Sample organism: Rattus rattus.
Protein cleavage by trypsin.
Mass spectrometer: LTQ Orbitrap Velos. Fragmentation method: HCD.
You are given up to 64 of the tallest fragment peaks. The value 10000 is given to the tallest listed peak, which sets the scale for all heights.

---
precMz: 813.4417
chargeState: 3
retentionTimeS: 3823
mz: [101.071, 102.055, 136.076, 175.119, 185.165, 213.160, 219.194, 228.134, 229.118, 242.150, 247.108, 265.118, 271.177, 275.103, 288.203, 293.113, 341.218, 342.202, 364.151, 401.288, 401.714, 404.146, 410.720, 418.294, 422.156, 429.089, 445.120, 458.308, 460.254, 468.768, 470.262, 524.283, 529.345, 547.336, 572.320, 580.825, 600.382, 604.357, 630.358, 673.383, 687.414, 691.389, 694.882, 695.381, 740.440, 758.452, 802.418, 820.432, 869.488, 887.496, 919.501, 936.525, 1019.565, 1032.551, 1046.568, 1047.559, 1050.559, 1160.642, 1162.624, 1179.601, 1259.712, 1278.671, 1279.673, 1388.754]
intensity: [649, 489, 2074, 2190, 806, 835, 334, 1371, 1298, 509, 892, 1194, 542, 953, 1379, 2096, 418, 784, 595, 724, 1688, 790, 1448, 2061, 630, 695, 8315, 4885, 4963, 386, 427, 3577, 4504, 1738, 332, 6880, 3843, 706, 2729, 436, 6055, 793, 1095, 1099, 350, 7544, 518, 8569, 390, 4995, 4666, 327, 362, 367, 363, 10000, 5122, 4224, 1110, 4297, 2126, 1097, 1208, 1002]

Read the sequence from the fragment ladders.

Charge 3+ and m/z 813.4417 put the neutral mass of the precursor at 2437.303 Da.

y ladder from the C-terminus, baseline water + proton = 19.018:
y1 175.119: +156.101 = R
y2 288.203: +113.084 = L/I
y3 401.288: +113.085 = L/I
y4 458.308: +57.020 = G
y5 529.345: +71.037 = A
y6 600.382: +71.037 = A
y7 687.414: +87.032 = S
y8 758.452: +71.038 = A
y9 887.496: +129.044 = E
y10 1050.559: +163.063 = Y
y11 1179.601: +129.042 = E
y12 1278.671: +99.070 = V
Last y ion to whole peptide (MH+): 1159.64 = a stretch that the mass alone does not identify

b series read N-terminus first; origin at a proton (1.007):
b1 418.294: +417.287 = L/I with the terminal +304.21
b2 547.336: +129.042 = E
b3 604.357: +57.021 = G
b4 691.389: +87.032 = S
b5 820.432: +129.043 = E
b6 919.501: +99.069 = V
b7 1047.559: +128.058 = Q
b8 1160.642: +113.083 = L/I
b9 1259.712: +99.070 = V
b10 1388.754: +129.042 = E

(+304.21)-LEGSEVQLVEYEASAAGLIR matches; calculated mass 2437.301 Da. Caveat: nothing in these steps tells L from I.

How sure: 0.99
Fragment matches:
- 175.119: y1+
- 288.203: y2+
- 401.288: y3+
- 458.308: y4+
- 529.345: y5+
- 600.382: y6+
- 687.414: y7+
- 758.452: y8+
- 887.496: y9+
- 1050.559: y10+
- 1179.601: y11+
- 1278.671: y12+
- 418.294: b1+
- 547.336: b2+
- 604.357: b3+
- 691.389: b4+
- 820.432: b5+
- 919.501: b6+
- 1047.559: b7+
- 1160.642: b8+
- 1259.712: b9+
- 1388.754: b10+
- 271.177: y2-NH3+
- 740.440: y8-H2O+
- 869.488: y9-H2O+
- 1032.551: y10-H2O+
- 673.383: b4-H2O+
- 802.418: b5-H2O+
- 1019.565: a7+
- 185.165: internal LV-CO
- 213.160: internal LV
- 228.134: internal VQ
- 229.118: internal EV
- 242.150: internal QL
- 265.118: internal EY-CO
- 275.103: internal EY-H2O
- 293.113: internal EY
- 341.218: internal VQL
- 342.202: internal LVE
- 364.151: internal YEA
- 404.146: internal EYE-H2O
- 422.156: internal EYE
- 470.262: internal EVQL
- 101.071: Q immonium
- 102.055: E immonium
- 136.076: Y immonium
- 1279.673: y12+ iso1